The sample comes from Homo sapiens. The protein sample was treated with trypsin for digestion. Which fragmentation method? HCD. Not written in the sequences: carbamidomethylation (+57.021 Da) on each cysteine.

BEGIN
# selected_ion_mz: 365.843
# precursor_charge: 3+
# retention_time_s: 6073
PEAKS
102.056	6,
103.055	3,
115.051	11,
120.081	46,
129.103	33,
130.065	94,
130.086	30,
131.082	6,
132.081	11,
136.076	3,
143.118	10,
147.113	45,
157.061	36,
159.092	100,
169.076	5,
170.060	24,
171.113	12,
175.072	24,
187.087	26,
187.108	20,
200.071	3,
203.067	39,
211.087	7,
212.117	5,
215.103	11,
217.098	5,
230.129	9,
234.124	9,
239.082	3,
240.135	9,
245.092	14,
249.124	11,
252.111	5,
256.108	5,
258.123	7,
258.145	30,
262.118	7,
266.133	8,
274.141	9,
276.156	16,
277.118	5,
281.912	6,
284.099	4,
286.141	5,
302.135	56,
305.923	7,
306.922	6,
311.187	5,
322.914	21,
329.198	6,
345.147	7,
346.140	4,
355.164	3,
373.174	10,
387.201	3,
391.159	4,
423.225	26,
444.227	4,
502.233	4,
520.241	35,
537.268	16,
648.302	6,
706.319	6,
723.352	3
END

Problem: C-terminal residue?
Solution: Lysine, i.e. K.

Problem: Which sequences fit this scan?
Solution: {"SDVAWNFEK": "99%"}

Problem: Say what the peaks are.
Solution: y1 = 147.113, y2 = 276.156, y3 = 423.225, y3^2 = 212.117, y4 = 537.268, y5 = 723.352, b2 = 203.067, b3 = 302.135, b4 = 373.174, y1-H2O = 129.103, y1-NH3 = 130.086, y2-H2O = 258.145, y4-NH3 = 520.241, y5-NH3 = 706.319, b4-H2O = 355.164, a2 = 175.072, a3 = 274.141, internal VA-CO = 143.118, internal VA = 171.113, internal DV-CO = 187.108, internal DV = 215.103, internal AW-CO = 230.129, internal NF-CO = 234.124, internal FE-CO = 249.124, internal AW = 258.123, internal NF = 262.118, internal FE = 277.118, internal DVA = 286.141, imm. E = 102.056, imm. F = 120.081, imm. W = 159.092